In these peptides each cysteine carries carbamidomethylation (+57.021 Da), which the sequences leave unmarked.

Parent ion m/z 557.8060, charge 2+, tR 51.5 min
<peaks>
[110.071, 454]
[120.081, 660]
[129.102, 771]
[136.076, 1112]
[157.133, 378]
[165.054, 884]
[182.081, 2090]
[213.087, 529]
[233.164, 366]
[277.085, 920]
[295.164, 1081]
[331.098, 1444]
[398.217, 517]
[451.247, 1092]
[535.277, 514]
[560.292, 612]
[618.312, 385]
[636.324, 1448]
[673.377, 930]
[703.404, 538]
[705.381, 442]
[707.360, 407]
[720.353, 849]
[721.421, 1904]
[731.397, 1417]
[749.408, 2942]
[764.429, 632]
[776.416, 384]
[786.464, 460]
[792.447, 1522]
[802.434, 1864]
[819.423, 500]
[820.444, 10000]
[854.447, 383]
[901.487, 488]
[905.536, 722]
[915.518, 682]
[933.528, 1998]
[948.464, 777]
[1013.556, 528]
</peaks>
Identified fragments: imm. H (110.07) | imm. F (120.08) | imm. Y (136.08) | y1 (182.08) | a2 (233.16) | y2 (295.16) | b3 (398.22) | b4 (535.28) | b5-H2O (618.31) | b5 (636.32) | b6-H2O (731.40) | b6 (749.41) | a7 (792.45) | b7-H2O (802.43) | b7 (820.44) | y7 (854.45) | a8 (905.54) | b8-H2O (915.52) | b8 (933.53)
Call: FLHHTLALY
Confidence: firm, 99%
Close rivals: n/a
Mods: none
Chemical formula: C55H79N13O12
Monoisotopic mass: 1113.5971 Da
Mass error: +0.3 ppm
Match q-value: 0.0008
From protein: Tyrosine-protein phosphatase non-receptor type 7 (PTPN7, P35236)
Position in protein: 342-350
Neutral mass: 1113.597 Da
Residues whose order the peaks leave open: F1-L2

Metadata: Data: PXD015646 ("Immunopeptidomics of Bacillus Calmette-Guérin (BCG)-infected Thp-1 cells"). Sample conditions: organism: Homo sapiens infected with Mycobacterium bovis BCG; strain: THP-1; material: macrophage-like cells (PMA-differentiated); treatment: infection with BCG-GFP; extract: HLA class I-bound peptides (W6/32 immunoprecipitation); fraction: pooled even HPLC fractions. Enzyme field: none; sample not digested. Acquired on Orbitrap Fusion Lumos.